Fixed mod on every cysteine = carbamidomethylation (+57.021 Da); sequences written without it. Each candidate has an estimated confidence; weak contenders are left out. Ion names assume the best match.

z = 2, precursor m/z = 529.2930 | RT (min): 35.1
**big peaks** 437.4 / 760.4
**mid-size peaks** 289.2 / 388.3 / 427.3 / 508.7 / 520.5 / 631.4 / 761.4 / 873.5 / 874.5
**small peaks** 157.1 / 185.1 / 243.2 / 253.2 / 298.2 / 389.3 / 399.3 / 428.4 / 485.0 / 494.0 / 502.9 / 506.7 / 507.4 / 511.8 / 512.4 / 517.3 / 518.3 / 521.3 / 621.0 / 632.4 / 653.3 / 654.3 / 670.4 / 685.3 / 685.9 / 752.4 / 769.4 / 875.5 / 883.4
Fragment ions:
  289.2 y2 +NR
  388.3 y3 +V
  517.3 y4 +E
  631.4 y5 +N
  760.4 y6 +E
  873.5 y7 +I
  437.4 y7(2+)
  494.0 y8(2+) +L
  185.1 b2 +AL
  298.2 b3 +I
  427.3 b4 +E
  670.4 b6 +NE
  769.4 b7 +V
  883.4 b8 +N
  653.3 b6-NH3
  752.4 b7-NH3
  399.3 a4
  520.5 precursor-H2O(2+)
  389.3 y3 isotope
  518.3 y4 isotope
  632.4 y5 isotope
  654.3 b6-NH3 isotope
  761.4 y6 isotope
  874.5 y7 isotope
Best hit: ALIENEVNR [near certain, 99%]
Mods: none | Formula: C44H76N14O16 | Precursor error: +14.2 ppm | Explained intensity: 83% | Bond coverage: 8 of 8 | Order not fixed by the main ion series: none

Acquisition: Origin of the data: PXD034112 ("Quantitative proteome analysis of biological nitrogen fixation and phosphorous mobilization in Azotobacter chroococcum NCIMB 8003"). Recorded for this sample: organism: Azotobacter chroococcum; strain: NCIMB 8003; material: cells. Digested with trypsin. The peptide ions were fragmented by CID; the mass spectrometer was Orbitrap Fusion. Fragment tolerance: 0.5 m/z.